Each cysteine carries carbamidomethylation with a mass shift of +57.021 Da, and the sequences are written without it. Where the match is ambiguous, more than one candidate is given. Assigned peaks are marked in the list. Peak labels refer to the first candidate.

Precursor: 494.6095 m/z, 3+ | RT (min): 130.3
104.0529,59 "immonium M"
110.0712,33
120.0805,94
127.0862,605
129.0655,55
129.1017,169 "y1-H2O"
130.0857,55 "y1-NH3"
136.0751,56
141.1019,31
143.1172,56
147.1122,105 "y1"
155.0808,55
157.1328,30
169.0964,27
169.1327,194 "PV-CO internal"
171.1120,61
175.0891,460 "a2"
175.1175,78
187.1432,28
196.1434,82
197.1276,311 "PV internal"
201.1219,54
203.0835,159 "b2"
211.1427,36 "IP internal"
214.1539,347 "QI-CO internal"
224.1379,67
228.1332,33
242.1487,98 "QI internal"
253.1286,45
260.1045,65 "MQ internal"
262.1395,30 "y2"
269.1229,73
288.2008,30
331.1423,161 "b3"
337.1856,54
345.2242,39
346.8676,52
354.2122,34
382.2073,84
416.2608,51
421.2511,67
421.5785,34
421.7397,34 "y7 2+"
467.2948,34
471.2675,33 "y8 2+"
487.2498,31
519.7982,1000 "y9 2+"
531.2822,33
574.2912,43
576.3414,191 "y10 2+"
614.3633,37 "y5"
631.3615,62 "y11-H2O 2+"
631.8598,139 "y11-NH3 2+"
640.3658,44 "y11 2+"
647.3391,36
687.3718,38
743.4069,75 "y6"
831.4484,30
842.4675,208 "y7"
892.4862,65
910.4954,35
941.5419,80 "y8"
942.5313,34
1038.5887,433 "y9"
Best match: AMQIPVVERPVDK
Conf.: very high
Intensity explained: 66%
Neutral mass: 1480.807 Da
Order not shown by the fragments: A1-M2, R9-V11

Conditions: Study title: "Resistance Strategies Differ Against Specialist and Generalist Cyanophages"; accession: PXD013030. Recorded for this sample: organism: Synechococcus; treatment: cyanophage infection. enzyme=trypsin. Spectra were recorded on Q Exactive using HCD fragmentation.